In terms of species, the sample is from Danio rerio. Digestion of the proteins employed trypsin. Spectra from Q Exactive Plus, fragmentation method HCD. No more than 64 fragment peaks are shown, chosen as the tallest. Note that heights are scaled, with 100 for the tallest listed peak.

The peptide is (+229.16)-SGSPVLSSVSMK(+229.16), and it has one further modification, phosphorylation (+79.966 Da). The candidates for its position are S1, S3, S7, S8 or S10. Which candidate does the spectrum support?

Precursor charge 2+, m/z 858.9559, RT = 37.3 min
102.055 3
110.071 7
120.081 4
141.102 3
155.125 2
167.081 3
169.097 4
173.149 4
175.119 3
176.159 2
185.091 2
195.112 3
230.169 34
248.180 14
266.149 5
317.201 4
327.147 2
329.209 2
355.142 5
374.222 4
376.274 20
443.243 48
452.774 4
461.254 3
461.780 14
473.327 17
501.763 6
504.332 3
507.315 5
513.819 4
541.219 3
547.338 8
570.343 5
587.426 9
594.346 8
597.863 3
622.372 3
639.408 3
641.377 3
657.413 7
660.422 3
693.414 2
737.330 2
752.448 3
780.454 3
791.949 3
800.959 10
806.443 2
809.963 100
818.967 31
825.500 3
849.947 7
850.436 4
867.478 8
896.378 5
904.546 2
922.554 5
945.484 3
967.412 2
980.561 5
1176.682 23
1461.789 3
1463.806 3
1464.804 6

Answer: S3 ((+229.16)-SGS(+79.97)PVLSSVSMK(+229.16)). When tested against b1 at 317.201 and b2 at 374.222, the placement at S3 holds and the placement at S1 does not. The ion evidence from y6 at 867.478, y7 at 980.561 and y9 at 1176.682 matches a modified S3 and not a modification on S7. The signal assigned to y6 at 867.478, y7 at 980.561 and y9 at 1176.682 is compatible with S3 and not with S8.

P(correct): 99%
Annotated peaks: y1 376.27 | y2 507.32 | y3 594.35 | y4 693.41 | y6 867.48 | y7 980.56 | y9 1176.68 | b1 317.20 | b2 374.22 | b3 541.22 | b3-H3PO4 443.24 | b6-H3PO4 752.45 | prec-H3PO4^2+ 809.96 | prec-H2O^2+ 849.95 | whole tag 230.17